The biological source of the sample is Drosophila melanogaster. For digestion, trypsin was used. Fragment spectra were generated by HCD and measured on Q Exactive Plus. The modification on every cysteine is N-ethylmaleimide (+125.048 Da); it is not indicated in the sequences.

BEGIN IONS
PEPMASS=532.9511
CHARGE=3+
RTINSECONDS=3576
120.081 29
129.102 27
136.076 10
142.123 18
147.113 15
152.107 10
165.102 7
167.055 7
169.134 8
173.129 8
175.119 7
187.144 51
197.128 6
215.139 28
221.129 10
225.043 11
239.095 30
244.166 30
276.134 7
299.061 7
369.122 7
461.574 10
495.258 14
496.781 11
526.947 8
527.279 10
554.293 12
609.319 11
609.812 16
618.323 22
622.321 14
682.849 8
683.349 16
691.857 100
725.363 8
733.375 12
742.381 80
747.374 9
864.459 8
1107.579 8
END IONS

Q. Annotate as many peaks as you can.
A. 147.113 (y1 +K), 244.166 (y2 +P), 622.321 (y5 +YNT), 864.459 (y7 +NK), 496.781 (y8 2+ +K), 1107.579 (y9 +D), 554.293 (y9 2+), 618.323 (y10 2+ +Q), 691.857 (y11 2+ +F), 461.574 (y11 3+), 742.381 (y12 2+ +T), 495.258 (y12 3+), 215.139 (b2 +LT), 129.102 (y1-H2O), 221.129 (y4-H2O 2+), 609.319 (y10-H2O 2+), 609.812 (y10-NH3 2+), 682.849 (y11-H2O 2+), 683.349 (y11-NH3 2+), 197.128 (b2-H2O), 187.144 (a2), 526.947 (prec-H2O 3+), 527.279 (prec-NH3 3+), 276.134 (int FQ), 120.081 (F immonium), 136.076 (Y immonium)

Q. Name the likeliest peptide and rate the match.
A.
1) LTFQDKNKYNTPK - 99%